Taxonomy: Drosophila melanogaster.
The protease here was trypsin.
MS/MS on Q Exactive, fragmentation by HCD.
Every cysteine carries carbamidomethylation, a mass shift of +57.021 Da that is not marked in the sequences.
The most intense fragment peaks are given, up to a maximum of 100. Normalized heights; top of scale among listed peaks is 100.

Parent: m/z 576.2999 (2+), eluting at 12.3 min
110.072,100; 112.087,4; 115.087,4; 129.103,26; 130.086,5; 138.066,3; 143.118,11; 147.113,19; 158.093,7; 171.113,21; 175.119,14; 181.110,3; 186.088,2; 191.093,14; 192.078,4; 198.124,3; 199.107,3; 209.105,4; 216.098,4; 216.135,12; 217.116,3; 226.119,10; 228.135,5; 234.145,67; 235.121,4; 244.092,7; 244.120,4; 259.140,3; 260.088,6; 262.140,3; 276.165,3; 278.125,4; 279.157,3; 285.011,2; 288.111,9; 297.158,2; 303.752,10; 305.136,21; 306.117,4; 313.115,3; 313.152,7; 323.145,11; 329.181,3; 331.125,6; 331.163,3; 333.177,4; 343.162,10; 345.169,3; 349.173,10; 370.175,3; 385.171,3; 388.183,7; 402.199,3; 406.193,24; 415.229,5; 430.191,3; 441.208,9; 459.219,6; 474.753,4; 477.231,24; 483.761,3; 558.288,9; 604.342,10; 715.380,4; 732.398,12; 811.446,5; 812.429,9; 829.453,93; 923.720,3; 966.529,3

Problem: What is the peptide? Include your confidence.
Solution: NAHPQSQITR
Match probability: 0.99

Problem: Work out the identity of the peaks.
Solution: H immonium at 110.072, R-17 immonium at 112.087, a2 at 158.093, y1 at 175.119, int AH-28 at 181.110, b2 at 186.088, int PQ-28 at 198.124, int AH at 209.105, int QS at 216.098, int PQ at 226.119, int HP at 235.121, y2-17 at 259.140, y2 at 276.165, b3-18 at 305.136, b3-17 at 306.117, int PQS at 313.152, b3 at 323.145, int SQI at 329.181, y7^2 at 415.229, int PQSQ at 441.208, y8-18^2 at 474.753, y8^2 at 483.761, y5 at 604.342, y6-17 at 715.380, y6 at 732.398, y7-18 at 811.446, y7-17 at 812.429, y7 at 829.453

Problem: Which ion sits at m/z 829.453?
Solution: At m/z 829.453: y7, corresponding to the last 7 residues (PQSQITR), charge 1+.